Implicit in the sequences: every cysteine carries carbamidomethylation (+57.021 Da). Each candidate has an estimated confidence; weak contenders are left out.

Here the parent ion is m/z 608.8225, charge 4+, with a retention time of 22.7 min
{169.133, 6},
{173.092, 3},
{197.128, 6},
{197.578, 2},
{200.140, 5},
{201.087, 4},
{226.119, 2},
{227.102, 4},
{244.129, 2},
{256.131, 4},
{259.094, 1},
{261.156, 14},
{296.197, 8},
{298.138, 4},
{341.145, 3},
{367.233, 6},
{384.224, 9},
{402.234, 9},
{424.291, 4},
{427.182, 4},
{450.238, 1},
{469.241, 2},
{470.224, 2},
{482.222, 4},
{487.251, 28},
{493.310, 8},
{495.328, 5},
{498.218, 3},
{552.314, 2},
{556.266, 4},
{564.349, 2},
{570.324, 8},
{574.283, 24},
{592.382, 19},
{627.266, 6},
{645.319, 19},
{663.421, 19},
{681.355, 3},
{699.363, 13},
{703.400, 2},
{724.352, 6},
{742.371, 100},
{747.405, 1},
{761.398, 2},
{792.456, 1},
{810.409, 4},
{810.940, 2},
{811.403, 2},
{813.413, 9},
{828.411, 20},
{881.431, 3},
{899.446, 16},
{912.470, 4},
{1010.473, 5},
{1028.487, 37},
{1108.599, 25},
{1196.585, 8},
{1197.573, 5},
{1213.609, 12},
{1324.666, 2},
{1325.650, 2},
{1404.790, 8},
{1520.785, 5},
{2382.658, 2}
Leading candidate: KTATPAEEAEPAKPVVAPASPENK (near certain)
Chemical formula: C106H174N28O37; Monoisotopic mass: 2431.2595 Da; Precursor error: +0.6 ppm; Share of listed intensity explained: 87%; Backbone bonds with an ion: 15 of 23; Observed mass: 2431.261 Da; Residues whose order the peaks leave open: K1-T4, P5-A6, P11-A12, P14-V15, P21-E22, N23-K24
Fragment annotation: 169.13 internal PV-CO, 173.09 internal TA, 197.13 internal PV, 200.14 internal AK, 201.09 internal AE, 227.10 internal EP, 244.13 y(4)++, 256.13 internal PAS, 259.09 internal EE, 261.16 y(2), 296.20 internal PVV, 298.14 internal PAE, 341.15 internal PEN, 367.23 internal PVVA, 384.22 b(4)-H2O, 402.23 b(4), 424.29 internal KPVV, 427.18 internal PAEE, 469.24 y(4)-H2O, 470.22 y(4)-NH3, 482.22 internal PASPE, 487.25 y(4), 493.31 internal PAKPV, 498.22 internal PAEEA, 552.31 b(6)-H2O, 570.32 b(6), 574.28 y(5), 592.38 internal PAKPVV, 627.27 internal PAEEAE, 645.32 y(6), 681.36 b(7)-H2O, 699.36 b(7), 742.37 y(7), 813.41 y(8), 828.41 b(8), 881.43 b(9)-H2O, 899.45 b(9), 912.47 y(9), 1010.47 b(10)-H2O, 1028.49 b(10), 1108.60 y(11), 1196.59 b(12), 1324.67 b(13), 1404.79 y(14), 1520.79 b(15)

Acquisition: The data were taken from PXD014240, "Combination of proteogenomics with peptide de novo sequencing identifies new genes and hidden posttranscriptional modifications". The sample under study is from Sordaria macrospora. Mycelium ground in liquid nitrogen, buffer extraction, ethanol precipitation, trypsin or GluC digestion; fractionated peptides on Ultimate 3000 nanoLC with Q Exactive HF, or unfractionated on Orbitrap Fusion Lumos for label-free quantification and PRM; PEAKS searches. Recorded for this sample: strain: R19027 (wild type); genotype: wild type; genome: PRJNA391581; material: mycelium; time: 7 days; medium: BMM liquid medium; method: trypsin digestion, pH 8. The enzyme used for digestion was trypsin.